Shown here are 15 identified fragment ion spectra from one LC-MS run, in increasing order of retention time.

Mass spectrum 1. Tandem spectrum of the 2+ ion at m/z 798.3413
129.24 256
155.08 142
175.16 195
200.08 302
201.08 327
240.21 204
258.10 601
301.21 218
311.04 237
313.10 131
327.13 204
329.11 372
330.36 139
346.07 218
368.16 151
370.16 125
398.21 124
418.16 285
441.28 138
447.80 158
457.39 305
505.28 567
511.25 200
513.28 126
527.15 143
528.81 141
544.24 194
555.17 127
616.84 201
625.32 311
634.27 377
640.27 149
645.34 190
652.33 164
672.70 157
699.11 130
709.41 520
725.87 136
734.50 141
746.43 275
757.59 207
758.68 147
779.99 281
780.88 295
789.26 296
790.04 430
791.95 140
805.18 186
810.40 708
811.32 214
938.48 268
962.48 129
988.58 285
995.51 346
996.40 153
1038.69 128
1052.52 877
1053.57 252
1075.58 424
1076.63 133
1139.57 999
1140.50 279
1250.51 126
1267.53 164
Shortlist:
1) AGAEQSGGQTGM(ox)SGGER (99%)
Molecular formula: C59H98N22O28S
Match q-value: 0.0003
Protein's organism: Methylorubrum extorquens
Annotation: {"175.16": "y1", "418.16": "y4", "505.28": "y5", "652.33": "y6", "709.41": "y7", "810.40": "y8", "938.48": "y9", "995.51": "y10", "1052.52": "y11", "1139.57": "y12", "1267.53": "y13", "634.27": "y13^2", "699.11": "y14^2", "734.50": "y15^2", "129.24": "b2", "200.08": "b3", "329.11": "b4", "457.39": "b5", "544.24": "b6", "640.27": "b8-H2O", "301.21": "a4", "789.26": "precursor-H2O^2", "811.32": "y8 13C", "996.40": "y10 13C", "1053.57": "y11 13C", "1140.50": "y12 13C"}

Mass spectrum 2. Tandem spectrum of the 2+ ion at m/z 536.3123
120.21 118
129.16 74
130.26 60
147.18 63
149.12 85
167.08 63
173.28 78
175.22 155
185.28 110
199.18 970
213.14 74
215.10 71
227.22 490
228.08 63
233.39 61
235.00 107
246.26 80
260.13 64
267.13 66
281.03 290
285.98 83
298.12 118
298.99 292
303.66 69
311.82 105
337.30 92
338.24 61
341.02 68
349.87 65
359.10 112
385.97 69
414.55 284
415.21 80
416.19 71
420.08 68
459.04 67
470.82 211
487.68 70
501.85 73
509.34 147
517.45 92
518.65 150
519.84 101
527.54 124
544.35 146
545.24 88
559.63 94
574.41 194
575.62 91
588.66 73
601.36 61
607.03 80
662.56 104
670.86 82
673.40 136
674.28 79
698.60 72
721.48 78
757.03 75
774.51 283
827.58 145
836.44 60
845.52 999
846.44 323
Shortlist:
1) LLATENALAR (99%)
Molecular formula: C46H82N14O15
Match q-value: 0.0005
Annotation: {"175.22": "y1", "246.26": "y2", "359.10": "y3", "544.35": "y5", "673.40": "y6", "337.30": "y6^2", "774.51": "y7", "845.52": "y8", "227.22": "b2", "298.12": "b3", "199.18": "a2", "527.54": "precursor-H2O^2", "846.44": "y8 13C"}

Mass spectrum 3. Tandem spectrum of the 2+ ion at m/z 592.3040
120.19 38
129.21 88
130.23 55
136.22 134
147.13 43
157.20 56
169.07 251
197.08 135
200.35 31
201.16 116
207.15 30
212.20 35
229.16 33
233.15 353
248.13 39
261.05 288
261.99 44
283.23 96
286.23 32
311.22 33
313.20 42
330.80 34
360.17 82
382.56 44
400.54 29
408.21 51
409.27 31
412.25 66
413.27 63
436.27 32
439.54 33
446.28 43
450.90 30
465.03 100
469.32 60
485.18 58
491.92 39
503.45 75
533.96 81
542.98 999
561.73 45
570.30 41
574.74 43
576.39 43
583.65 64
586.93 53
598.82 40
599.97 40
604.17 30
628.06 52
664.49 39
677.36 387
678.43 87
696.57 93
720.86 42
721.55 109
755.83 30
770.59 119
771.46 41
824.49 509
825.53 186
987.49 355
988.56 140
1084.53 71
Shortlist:
1) VPYFSSGPTTK (99%)
Molecular formula: C55H82N12O17
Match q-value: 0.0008
Annotation: {"147.13": "y1", "248.13": "y2", "446.28": "y4", "677.36": "y7", "824.49": "y8", "987.49": "y9", "1084.53": "y10", "542.98": "y10^2", "197.08": "b2", "360.17": "b3", "129.21": "y1-H2O", "533.96": "y10-H2O^2", "576.39": "b5-H2O", "169.07": "a2", "120.19": "immonium F", "136.22": "immonium Y", "678.43": "y7 13C", "825.53": "y8 13C", "988.56": "y9 13C"}

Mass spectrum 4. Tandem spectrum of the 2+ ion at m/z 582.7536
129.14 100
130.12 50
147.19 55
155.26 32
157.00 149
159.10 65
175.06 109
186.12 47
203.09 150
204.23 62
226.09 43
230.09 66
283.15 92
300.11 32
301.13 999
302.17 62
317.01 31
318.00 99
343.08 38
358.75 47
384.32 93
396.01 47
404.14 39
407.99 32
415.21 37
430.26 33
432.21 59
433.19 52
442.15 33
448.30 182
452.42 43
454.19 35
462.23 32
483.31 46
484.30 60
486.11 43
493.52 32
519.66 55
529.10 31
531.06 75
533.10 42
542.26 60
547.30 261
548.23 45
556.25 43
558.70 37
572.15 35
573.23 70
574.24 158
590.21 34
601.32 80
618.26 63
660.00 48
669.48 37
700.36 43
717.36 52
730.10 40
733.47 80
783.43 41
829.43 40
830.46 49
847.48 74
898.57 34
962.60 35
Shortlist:
1) SDDNWVM(ox)PGK (99%)
Molecular formula: C49H73N13O18S
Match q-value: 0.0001
Annotation: {"147.19": "y1", "301.13": "y3", "448.30": "y4", "547.30": "y5", "733.47": "y6", "847.48": "y7", "203.09": "b2", "318.00": "b3", "432.21": "b4", "618.26": "b5", "717.36": "b6", "129.14": "y1-H2O", "283.15": "y3-H2O", "430.26": "y4-H2O", "829.43": "y7-H2O", "830.46": "y7-NH3", "300.11": "b3-H2O", "415.21": "b4-NH3", "601.32": "b5-NH3", "700.36": "b6-NH3", "175.06": "a2", "404.14": "a4", "159.10": "immonium W", "548.23": "y5 13C"}

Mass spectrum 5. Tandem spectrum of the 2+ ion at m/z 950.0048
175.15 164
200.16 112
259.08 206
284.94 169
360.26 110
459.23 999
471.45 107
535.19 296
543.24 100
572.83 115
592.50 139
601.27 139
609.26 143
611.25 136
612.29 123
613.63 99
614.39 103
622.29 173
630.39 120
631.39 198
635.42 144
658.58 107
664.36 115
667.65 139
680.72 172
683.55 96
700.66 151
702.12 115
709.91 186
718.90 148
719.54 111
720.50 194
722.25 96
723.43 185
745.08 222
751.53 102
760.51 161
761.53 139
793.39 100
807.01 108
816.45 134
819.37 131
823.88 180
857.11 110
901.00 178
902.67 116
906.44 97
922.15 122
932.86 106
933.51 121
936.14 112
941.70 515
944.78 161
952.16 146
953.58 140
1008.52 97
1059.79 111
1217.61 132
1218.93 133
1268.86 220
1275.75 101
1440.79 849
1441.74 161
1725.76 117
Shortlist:
1) VGAALSQGSIRVEGDVGQR (90%)
Molecular formula: C78H135N27O28
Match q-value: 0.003
Protein's organism: Methylorubrum extorquens
Annotation: {"175.15": "y1", "360.26": "y3", "459.23": "y4", "631.39": "y6", "760.51": "y7", "1268.86": "b13", "1440.79": "b15", "614.39": "y6-NH3", "609.26": "b7-H2O", "200.16": "a3", "471.45": "a6", "1441.74": "b15 13C"}

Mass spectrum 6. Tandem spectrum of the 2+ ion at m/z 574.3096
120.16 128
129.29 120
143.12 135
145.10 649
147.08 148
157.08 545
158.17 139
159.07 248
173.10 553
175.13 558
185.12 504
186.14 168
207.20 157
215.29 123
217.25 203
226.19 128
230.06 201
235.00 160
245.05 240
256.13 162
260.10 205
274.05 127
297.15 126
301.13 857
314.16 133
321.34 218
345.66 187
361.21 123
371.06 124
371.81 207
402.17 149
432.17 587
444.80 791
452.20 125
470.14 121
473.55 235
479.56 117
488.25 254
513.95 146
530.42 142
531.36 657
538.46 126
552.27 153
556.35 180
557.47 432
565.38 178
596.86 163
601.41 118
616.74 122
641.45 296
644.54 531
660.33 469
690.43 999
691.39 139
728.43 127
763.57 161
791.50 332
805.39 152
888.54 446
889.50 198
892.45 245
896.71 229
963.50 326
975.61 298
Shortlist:
1) TASPFLEQVR (99%)
Molecular formula: C51H82N14O16
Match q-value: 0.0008
Annotation: {"175.13": "y1", "402.17": "y3", "531.36": "y4", "644.54": "y5", "791.50": "y6", "888.54": "y7", "444.80": "y7^2", "975.61": "y8", "173.10": "b2", "260.10": "b3", "157.08": "y1-H2O", "256.13": "y2-H2O", "728.43": "b7-H2O", "145.10": "a2", "565.38": "precursor-H2O^2", "120.16": "immonium F", "889.50": "y7 13C"}

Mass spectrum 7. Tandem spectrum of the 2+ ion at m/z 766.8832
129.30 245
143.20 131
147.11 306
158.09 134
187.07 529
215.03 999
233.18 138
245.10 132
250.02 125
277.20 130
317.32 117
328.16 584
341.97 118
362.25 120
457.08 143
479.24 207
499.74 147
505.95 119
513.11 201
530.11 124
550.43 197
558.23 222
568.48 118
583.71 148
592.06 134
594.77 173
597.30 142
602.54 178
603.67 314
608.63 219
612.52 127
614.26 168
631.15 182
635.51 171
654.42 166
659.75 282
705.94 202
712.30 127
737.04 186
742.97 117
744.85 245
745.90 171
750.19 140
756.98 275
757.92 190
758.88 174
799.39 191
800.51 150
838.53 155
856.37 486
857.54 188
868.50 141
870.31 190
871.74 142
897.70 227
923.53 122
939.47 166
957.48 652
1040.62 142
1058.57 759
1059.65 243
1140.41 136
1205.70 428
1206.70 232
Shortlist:
1) DVLFTTGTDEHGLK (99%)
Molecular formula: C67H105N17O24
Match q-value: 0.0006
Protein's organism: Methylorubrum extorquens
Annotation: {"147.11": "y1", "317.32": "y3", "799.39": "y7", "856.37": "y8", "957.48": "y9", "479.24": "y9^2", "1058.57": "y10", "1205.70": "y11", "603.67": "y11^2", "215.03": "b2", "328.16": "b3", "939.47": "y9-H2O", "558.23": "b5-H2O", "187.07": "a2", "857.54": "y8 13C", "1059.65": "y10 13C", "1206.70": "y11 13C"}

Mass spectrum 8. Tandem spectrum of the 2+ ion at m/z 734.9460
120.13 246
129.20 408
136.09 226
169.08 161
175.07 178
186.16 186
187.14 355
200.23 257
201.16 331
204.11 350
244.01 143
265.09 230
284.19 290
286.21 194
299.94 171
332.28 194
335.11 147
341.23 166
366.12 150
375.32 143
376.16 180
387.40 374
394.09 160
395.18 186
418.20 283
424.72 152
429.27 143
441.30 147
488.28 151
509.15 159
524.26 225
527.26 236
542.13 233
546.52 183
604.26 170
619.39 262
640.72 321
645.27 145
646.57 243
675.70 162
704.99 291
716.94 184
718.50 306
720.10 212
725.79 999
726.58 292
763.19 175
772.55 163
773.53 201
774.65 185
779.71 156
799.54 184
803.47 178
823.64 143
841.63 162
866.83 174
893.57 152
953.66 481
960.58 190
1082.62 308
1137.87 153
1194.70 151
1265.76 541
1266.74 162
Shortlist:
1) RGLILILSSPSGAGK (99%)
Molecular formula: C65H117N19O19
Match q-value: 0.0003
Protein's organism: Methylorubrum extorquens
Annotation: {"204.11": "y2", "332.28": "y4", "803.47": "y9", "779.71": "b7", "953.66": "b9", "1137.87": "b11", "1194.70": "b12", "1265.76": "b13", "187.14": "y2-NH3", "129.20": "a1", "186.16": "a2 or y2-H2O", "725.79": "precursor-H2O^2", "1266.74": "b13 13C"}

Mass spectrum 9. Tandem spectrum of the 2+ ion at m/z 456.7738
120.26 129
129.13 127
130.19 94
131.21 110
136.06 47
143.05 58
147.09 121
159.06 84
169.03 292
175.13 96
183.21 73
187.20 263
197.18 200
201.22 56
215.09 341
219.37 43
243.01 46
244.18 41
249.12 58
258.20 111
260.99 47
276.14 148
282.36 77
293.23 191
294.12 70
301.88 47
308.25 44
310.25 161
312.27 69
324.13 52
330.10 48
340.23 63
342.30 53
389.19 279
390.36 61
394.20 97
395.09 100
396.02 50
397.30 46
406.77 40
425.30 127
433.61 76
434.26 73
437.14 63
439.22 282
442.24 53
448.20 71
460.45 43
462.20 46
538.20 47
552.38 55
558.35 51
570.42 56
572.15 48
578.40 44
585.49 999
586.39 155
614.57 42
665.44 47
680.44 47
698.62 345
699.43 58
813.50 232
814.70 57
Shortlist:
1) VDLPVLEK (99%)
Molecular formula: C42H73N9O13
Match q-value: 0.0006
Protein's organism: Methylorubrum extorquens
Annotation: {"147.09": "y1", "276.14": "y2", "389.19": "y3", "585.49": "y5", "293.23": "y5^2", "698.62": "y6", "813.50": "y7", "215.09": "b2", "425.30": "b4", "129.13": "y1-H2O", "258.20": "y2-H2O", "680.44": "y6-H2O", "197.18": "b2-H2O", "310.25": "b3-H2O", "187.20": "a2", "397.30": "a4", "390.36": "y3 13C", "586.39": "y5 13C", "699.43": "y6 13C"}

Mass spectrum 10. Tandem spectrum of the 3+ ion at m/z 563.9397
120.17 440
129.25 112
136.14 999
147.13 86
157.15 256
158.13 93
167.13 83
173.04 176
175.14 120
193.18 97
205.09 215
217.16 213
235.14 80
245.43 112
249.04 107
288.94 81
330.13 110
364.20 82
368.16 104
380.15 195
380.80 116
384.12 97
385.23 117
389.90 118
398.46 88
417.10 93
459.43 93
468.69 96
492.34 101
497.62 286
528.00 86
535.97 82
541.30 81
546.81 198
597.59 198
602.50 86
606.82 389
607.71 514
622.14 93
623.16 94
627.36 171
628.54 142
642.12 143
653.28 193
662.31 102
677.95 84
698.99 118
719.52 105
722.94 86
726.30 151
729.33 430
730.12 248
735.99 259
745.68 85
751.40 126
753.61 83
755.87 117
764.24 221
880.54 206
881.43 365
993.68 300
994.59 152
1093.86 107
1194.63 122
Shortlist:
1) YGFETVIEMEKSEK (99%)
Molecular formula: C75H116N16O26S
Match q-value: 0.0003
Annotation: {"147.13": "y1", "751.40": "y6", "880.54": "y7", "993.68": "y8", "497.62": "y8^2", "546.81": "y9^2", "597.59": "y10^2", "662.31": "y11^2", "764.24": "y13^2", "368.16": "b3", "535.97": "b9^2", "129.25": "y1-H2O", "602.50": "y5-H2O", "698.99": "b12-H2O^2", "193.18": "a2", "120.17": "immonium F", "136.14": "immonium Y", "994.59": "y8 13C"}

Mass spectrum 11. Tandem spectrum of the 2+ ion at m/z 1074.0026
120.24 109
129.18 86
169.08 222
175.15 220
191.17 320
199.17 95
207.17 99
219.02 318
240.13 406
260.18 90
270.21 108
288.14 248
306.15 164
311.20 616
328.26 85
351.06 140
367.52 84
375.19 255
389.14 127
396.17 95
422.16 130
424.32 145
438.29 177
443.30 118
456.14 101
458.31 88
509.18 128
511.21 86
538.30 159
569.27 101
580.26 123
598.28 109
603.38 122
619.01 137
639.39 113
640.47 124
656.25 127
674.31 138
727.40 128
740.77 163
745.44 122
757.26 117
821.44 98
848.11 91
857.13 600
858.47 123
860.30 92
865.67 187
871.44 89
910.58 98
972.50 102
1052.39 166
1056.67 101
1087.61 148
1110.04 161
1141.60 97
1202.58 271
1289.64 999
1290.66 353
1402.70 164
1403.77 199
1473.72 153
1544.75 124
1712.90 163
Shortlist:
1) AFSEPAAAISDDTMTTYVTR (99%)
Molecular formula: C92H143N23O34S
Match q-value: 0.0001
Protein's organism: Methylorubrum extorquens
Annotation: {"175.15": "y1", "375.19": "y3", "538.30": "y4", "639.39": "y5", "871.44": "y7", "972.50": "y8", "1087.61": "y9", "1202.58": "y10", "1289.64": "y11", "1402.70": "y12", "1473.72": "y13", "1544.75": "y14", "1712.90": "y16", "857.13": "y16^2", "219.02": "b2", "306.15": "b3", "603.38": "b6", "674.31": "b7", "745.44": "b8", "858.47": "b9", "848.11": "y16-H2O^2", "288.14": "b3-H2O", "656.25": "b7-H2O", "727.40": "b8-H2O", "191.17": "a2", "120.24": "immonium F", "1290.66": "y11 13C"}

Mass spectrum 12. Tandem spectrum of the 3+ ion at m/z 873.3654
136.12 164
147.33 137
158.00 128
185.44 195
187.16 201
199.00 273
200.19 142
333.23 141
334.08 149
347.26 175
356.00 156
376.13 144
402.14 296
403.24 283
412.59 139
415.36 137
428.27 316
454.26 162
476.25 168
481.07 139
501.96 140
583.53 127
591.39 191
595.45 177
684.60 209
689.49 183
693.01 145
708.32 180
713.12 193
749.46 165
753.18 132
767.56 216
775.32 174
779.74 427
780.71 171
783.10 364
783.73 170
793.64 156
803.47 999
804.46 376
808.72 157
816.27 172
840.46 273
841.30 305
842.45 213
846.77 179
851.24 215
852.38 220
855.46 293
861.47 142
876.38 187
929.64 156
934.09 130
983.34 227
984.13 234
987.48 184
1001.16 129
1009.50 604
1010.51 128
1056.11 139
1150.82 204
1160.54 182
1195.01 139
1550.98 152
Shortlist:
1) QYC(cam)TGDYLSYC(cam)GEFAPDSTEVR (90%)
Molecular formula: C112H160N28O41S2
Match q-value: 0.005
Annotation: {"591.39": "y5", "803.47": "y7", "1150.82": "y10", "684.60": "y12^2", "595.45": "y11-H2O^2", "708.32": "b6-NH3", "136.12": "immonium Y", "804.46": "y7 13C"}

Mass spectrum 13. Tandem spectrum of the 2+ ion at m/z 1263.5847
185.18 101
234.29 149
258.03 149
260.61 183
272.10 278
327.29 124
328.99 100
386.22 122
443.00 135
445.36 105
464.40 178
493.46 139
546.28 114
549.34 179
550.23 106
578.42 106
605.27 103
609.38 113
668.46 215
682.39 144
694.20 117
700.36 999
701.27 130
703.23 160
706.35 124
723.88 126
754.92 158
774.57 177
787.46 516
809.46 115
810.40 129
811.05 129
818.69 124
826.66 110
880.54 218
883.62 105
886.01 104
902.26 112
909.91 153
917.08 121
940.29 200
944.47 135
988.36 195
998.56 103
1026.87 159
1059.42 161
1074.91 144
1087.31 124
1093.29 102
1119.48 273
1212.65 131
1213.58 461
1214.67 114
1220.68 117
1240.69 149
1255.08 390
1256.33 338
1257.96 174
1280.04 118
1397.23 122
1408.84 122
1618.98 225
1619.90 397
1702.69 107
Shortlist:
1) EC(cam)GYLDGLPDFLSAESYSHIPR (90%)
Molecular formula: C112H164N28O37S
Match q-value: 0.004
Annotation: {"609.38": "y5", "988.36": "y8", "1059.42": "y9", "328.99": "b3-H2O", "605.27": "b5-H2O", "272.10": "y2 or b2-H2O"}

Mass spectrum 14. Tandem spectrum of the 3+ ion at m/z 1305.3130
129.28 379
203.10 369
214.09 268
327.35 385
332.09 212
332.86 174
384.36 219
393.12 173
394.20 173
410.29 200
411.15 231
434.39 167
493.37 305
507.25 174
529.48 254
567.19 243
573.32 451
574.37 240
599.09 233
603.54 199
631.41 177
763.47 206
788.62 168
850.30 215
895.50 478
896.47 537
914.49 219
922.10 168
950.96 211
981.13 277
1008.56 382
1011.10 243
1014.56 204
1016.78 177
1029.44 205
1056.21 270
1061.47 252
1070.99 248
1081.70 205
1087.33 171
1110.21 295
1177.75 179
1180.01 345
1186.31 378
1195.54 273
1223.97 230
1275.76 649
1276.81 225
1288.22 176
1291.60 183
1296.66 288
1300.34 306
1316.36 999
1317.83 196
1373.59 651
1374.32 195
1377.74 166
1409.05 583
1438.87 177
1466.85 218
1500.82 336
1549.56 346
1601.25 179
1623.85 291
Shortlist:
1) MAEKPLIMALANPYPEIMPDLAEQARPDAMIC(cam)TGR (90%)
Molecular formula: C169H277N45O51S5
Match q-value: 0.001
Annotation: {"788.62": "y14^2", "950.96": "y17^2", "1016.78": "y18^2", "1186.31": "y21^2", "1316.36": "y23^2", "1373.59": "y24^2", "1409.05": "y25^2", "1500.82": "y27^2", "203.10": "b2", "332.09": "b3", "914.49": "b8", "1056.21": "b19^2", "214.09": "y2-H2O", "896.47": "b8-H2O", "1623.85": "b15-NH3", "1438.87": "b26-H2O^2", "493.37": "y4 or b9^2"}

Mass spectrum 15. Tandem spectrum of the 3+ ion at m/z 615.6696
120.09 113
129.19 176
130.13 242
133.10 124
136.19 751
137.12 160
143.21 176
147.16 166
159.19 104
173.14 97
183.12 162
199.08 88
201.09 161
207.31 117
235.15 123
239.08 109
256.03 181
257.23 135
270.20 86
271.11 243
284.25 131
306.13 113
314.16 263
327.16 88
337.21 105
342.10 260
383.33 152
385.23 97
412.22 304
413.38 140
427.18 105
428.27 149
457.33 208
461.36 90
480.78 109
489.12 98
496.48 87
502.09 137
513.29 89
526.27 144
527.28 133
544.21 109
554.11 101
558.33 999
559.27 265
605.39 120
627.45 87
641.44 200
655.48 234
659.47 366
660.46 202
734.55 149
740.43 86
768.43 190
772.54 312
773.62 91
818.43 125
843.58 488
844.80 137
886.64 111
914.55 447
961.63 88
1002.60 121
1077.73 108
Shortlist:
1) AAQALAEIYAALTPWQK (99%)
Molecular formula: C86H133N21O24
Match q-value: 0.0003
Protein's organism: Methylorubrum extorquens
Annotation: {"147.16": "y1", "461.36": "y3", "558.33": "y4", "659.47": "y5", "772.54": "y6", "843.58": "y7", "914.55": "y8", "1077.73": "y9", "143.21": "b2", "271.11": "b3", "342.10": "b4", "526.27": "b6", "655.48": "b7", "768.43": "b8", "1002.60": "b10", "502.09": "b10^2", "129.19": "y1-H2O", "130.13": "y1-NH3", "641.44": "y5-H2O", "136.19": "immonium Y", "159.19": "immonium W", "559.27": "y4 13C", "773.62": "y6 13C"}

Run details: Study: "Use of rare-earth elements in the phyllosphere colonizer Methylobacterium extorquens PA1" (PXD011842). The sample was prepared from Methylorubrum extorquens PA1. Sample details: strain: PA1; material: bacterial cells. Digestion enzyme: trypsin. Instrument: Orbitrap Fusion; fragmentation: HCD. Fragment tolerance: 0.5 m/z.